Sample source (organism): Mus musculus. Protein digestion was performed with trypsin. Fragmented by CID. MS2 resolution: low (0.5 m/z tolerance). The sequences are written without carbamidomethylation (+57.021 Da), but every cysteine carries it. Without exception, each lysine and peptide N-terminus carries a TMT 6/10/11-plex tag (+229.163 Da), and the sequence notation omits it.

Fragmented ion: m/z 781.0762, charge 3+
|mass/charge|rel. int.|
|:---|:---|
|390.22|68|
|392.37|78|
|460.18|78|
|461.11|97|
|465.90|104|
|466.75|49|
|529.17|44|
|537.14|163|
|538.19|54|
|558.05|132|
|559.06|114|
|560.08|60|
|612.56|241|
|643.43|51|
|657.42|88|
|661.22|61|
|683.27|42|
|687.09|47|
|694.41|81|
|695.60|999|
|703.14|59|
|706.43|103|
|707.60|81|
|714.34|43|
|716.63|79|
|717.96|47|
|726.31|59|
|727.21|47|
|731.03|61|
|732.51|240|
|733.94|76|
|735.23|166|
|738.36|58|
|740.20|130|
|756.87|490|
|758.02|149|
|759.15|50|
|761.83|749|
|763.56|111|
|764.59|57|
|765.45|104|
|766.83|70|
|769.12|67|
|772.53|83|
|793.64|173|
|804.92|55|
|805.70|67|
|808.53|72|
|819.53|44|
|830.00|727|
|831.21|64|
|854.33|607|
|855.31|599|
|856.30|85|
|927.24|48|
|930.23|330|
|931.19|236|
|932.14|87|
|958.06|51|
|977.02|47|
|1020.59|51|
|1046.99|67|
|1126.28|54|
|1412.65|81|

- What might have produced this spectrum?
  LAAQLGAPS(+79.97)PPVPDSAVASAGR
How sure: 99%

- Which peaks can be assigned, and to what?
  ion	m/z
y4	390.22
y5	461.11
y10 2+	465.90
y13 2+	612.56
b12-H3PO4 2+	657.42
y14 2+	695.60
b12 2+	706.43
b5	726.31
y15-H2O 2+	735.23
b14-H3PO4 2+	763.56
b6-H2O	765.45
y17 2+	808.53
b7	854.33
y10	930.23
y10 isotope	931.19
b9-H3PO4	1020.59
y12	1126.28

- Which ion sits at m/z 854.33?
  The annotation at m/z 854.33 is b7, which stands for the first 7 residues (LAAQLGA), charge 1+.

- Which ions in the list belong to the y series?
  y4, y5, y10, y12, y13, y14 and y17.

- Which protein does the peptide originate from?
  tRNA endonuclease ANKZF1 (Ankzf1, Q80UU1), residues 688 to 709.

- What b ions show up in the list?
  b5, b7 and b12.